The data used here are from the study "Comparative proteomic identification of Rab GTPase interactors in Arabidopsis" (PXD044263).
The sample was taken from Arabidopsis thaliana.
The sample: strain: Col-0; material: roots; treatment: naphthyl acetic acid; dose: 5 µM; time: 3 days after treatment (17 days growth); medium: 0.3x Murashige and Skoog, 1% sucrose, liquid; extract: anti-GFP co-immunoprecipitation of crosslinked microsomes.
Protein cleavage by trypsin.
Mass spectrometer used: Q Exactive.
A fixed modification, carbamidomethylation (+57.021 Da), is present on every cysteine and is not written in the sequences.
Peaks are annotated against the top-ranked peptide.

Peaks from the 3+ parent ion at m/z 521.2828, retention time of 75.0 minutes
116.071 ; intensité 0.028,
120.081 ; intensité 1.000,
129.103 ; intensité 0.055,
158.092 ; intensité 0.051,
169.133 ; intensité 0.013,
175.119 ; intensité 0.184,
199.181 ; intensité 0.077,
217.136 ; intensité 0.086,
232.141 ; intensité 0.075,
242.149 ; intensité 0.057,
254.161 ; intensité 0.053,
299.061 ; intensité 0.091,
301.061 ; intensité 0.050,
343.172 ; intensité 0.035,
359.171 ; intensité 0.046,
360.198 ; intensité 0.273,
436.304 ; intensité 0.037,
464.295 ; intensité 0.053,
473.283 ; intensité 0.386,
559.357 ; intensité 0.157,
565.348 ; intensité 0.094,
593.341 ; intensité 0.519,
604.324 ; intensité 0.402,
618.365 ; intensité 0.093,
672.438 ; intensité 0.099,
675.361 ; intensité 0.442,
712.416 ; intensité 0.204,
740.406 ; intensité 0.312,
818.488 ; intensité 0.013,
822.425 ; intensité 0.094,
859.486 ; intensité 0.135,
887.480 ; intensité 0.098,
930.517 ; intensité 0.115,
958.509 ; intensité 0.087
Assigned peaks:
- 120.08: imm. F
- 593.34: b5
- 675.36: y6
- 604.32: y5
- 473.28: y4
- 740.41: b6
- 360.20: y3
- 712.42: a6
- 175.12: y1
- 859.49: a7
- 930.52: a8
- 887.48: b7
- 822.43: y7
- 565.35: a5
- 958.51: b8
- 232.14: y2
- 242.15: internal-IQ
- 254.16: b2
- 464.30: b4
- 158.09: y1-NH3
- 436.30: a4
- 343.17: y3-NH3
Plausible peptides:
- RPPLEFFAMIQGR (99%)
PTMs: none
Calculated monoisotopic mass: 1560.8235 Da
Precursor mass error: +2.0 ppm
Explained intensity: 85%
Precursor neutral mass: 1560.827 Da
Residues the ladder does not order: R1-P2, P3-L4